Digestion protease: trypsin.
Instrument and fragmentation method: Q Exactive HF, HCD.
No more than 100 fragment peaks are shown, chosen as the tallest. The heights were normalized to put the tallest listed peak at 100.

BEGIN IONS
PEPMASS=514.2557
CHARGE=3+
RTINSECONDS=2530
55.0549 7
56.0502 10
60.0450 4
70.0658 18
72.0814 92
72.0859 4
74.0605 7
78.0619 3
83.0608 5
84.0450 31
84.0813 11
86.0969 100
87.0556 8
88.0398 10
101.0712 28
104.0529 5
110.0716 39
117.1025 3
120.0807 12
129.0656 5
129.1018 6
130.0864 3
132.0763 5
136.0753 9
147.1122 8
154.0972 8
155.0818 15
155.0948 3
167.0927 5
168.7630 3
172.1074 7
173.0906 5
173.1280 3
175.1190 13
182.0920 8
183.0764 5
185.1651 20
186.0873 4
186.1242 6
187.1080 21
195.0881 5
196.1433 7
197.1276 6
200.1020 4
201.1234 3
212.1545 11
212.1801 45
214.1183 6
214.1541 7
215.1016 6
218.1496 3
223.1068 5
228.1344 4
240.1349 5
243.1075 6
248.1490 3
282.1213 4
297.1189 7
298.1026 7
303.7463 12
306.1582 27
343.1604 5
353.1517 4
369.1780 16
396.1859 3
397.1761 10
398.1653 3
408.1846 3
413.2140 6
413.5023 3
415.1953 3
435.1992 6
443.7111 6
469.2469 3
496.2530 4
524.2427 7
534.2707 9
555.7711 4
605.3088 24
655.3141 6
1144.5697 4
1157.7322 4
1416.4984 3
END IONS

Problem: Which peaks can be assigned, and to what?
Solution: imm S at 60.0450 | imm V at 72.0814 | imm E-H2O at 84.0450 | imm L/I at 86.0969 | imm D at 88.0398 | a1+ at 101.0712 | imm M at 104.0529 | imm H at 110.0716 | internal-GH-CO at 167.0927 | a2+ at 172.1074 | internal-IS-CO at 173.1280 | y1+ at 175.1190 | b2-H2O+ at 182.0920 | b2-NH3+ at 183.0764 | internal-DV-CO at 187.1080 | internal-GH at 195.0881 | b2+ at 200.1020 | internal-IS at 201.1234 | internal-DV at 215.1016 | internal-VQ at 228.1344 | b3-H2O+ at 297.1189 | b3-NH3+ at 298.1026 | y2+ at 306.1582 | internal-DVQ at 343.1604 | b4-H2O+ at 396.1859 | b4-NH3+ at 397.1761 | y3+ at 435.1992 | y8++ at 443.7111 | b5-H2O+ at 524.2427 | y4+ at 534.2707 | y10-NH3++ at 555.7711 | y5+ at 605.3088

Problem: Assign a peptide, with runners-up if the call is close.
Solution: QADVQISGHAVEMR (almost certain, 99%)